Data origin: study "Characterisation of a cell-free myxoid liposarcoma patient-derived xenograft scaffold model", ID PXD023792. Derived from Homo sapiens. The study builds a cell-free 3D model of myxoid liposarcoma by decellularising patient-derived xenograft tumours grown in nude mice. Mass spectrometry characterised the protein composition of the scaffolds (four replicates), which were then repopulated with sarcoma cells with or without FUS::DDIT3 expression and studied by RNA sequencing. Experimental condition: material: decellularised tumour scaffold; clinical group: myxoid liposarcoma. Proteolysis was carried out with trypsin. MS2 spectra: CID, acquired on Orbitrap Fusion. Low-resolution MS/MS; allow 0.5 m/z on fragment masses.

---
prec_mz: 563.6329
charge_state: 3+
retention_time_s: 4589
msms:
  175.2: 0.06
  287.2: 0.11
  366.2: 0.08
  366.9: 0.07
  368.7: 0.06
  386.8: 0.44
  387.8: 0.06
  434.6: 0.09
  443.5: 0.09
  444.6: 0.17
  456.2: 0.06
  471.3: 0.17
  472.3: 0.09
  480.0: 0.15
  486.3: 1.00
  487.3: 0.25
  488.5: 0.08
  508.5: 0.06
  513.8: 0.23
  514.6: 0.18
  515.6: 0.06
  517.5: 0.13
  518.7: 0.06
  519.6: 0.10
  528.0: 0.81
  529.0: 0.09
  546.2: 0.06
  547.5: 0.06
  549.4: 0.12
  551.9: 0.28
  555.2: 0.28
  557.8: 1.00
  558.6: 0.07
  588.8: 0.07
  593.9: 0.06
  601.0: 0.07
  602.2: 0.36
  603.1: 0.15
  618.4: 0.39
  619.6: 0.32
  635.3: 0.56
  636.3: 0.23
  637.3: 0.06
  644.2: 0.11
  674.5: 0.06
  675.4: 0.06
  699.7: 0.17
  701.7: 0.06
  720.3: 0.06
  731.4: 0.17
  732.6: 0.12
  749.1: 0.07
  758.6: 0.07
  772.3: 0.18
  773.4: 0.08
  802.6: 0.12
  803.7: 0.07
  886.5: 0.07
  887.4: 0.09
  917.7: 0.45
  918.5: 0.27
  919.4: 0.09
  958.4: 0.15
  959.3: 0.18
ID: (+229.16)-LQFIADHC(+45.99)PTLR
Confidence in the match: almost certain, 99%
Monoisotopic mass: 1687.8741 Da | Intensity explained: 54% | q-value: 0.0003 | Protein: COP9 signalosome complex subunit 1 (GPS1, Q13098) | Organism: Homo sapiens | Neutral mass: 1687.877 Da | Residues the ladder does not order: L1-Q2, P9-L11
Identified fragments:
486.3  y_4
557.8  p-18(3+)
528.0  b_7(2+)
635.3  y_5
386.8  y_6(2+)
618.4  b_3
602.2  b_8(2+)
487.3  y_4 isotope
636.3  y_5 isotope
772.3  y_6
471.3  b_2
731.4  b_4
480.0  y_8(2+)
958.4  y_8
802.6  b_5
887.4  y_7
773.4  y_6 isotope
803.7  b_5 isotope
175.2  y_1